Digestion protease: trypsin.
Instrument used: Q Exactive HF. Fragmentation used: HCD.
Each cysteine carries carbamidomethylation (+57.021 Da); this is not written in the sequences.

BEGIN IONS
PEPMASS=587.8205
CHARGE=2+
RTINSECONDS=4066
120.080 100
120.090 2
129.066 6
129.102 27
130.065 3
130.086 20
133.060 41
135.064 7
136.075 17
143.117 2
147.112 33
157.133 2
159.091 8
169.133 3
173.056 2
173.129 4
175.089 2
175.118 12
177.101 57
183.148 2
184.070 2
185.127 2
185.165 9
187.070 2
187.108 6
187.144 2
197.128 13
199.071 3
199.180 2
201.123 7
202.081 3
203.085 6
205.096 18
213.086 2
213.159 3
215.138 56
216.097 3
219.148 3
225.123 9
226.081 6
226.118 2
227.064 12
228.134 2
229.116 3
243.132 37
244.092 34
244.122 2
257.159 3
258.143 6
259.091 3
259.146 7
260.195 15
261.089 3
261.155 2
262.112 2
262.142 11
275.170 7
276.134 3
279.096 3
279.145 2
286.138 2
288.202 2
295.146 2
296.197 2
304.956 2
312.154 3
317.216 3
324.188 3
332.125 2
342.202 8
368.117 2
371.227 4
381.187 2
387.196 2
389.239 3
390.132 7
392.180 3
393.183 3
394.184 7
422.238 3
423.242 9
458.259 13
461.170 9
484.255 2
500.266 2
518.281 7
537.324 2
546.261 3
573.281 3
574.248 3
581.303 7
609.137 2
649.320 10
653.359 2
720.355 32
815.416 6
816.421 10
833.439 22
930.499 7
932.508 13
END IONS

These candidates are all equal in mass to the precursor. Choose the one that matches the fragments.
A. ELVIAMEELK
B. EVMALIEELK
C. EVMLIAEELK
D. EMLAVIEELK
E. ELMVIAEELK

(A)
b and y ion matches: 10 for A, 5 for B, 5 for C, 5 for D and 6 for E.

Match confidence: 0.99
Identified fragments:
- y1-18, 129.102
- y1-17, 130.086
- y1, 147.112
- a2, 215.138
- b2-18, 225.123
- b2, 243.132
- y2, 260.195
- b3-18, 324.188
- internal AME, 332.125
- b3, 342.202
- y3-18, 371.227
- y3, 389.239
- internal MEE, 390.132
- internal AMEE, 461.170
- y4-18, 500.266
- y4, 518.281
- y5, 649.320
- y6, 720.355
- y7-17, 816.421
- y7, 833.439
- y8, 932.508